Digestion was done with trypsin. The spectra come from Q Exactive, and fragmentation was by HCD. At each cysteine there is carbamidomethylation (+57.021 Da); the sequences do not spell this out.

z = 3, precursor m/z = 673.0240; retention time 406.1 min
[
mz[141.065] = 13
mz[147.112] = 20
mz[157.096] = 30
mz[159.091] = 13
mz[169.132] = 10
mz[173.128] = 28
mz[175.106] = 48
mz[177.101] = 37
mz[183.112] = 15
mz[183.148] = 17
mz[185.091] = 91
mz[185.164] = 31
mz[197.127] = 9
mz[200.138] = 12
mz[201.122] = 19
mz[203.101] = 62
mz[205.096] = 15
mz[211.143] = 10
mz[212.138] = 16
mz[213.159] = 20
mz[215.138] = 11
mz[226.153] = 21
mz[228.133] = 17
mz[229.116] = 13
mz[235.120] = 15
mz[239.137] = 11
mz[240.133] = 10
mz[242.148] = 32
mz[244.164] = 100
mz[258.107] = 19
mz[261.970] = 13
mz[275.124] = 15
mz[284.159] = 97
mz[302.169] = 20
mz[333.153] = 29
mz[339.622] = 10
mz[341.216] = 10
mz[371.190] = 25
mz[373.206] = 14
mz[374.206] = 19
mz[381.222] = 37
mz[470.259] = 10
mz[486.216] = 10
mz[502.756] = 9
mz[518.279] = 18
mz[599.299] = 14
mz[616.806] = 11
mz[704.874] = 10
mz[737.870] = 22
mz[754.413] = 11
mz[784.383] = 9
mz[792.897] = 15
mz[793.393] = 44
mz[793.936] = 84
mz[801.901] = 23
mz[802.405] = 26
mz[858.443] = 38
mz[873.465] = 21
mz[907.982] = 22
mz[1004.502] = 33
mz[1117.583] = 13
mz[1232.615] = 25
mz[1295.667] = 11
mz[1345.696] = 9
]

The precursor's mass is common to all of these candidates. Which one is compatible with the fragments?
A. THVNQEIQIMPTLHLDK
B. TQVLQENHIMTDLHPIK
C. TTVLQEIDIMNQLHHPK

Choice C (TTVLQEIDIMNQLHHPK).

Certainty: 99%
Fragment ions:
* 147.11 = y1
* 173.13 = int. TV-CO
* 175.11 = a2
* 183.11 = int. TV-H2O
* 185.09 = b2-H2O
* 185.16 = int. VL-CO
* 201.12 = int. TV
* 203.10 = b2
* 213.16 = int. VL
* 226.15 = y2-H2O
* 229.12 = int. ID
* 242.15 = int. LQ
* 244.16 = y2
* 258.11 = int. QE
* 275.12 = int. HH
* 284.16 = b3-H2O
* 302.17 = b3
* 341.22 = int. VLQ
* 371.19 = int. LQE
* 381.22 = y3
* 470.26 = int. VLQE
* 486.22 = int. QEID
* 502.76 = y8^2+
* 518.28 = y4
* 616.81 = y10^2+
* 737.87 = y12^2+
* 792.90 = y13-H2O^2+
* 793.39 = y13-NH3^2+
* 801.90 = y13^2+
* 802.41 = y13^2+ isotope
* 858.44 = y14^2+
* 873.47 = y7
* 907.98 = y15^2+
* 1004.50 = y8
* 1117.58 = y9
* 1232.62 = y10
* 1345.70 = y11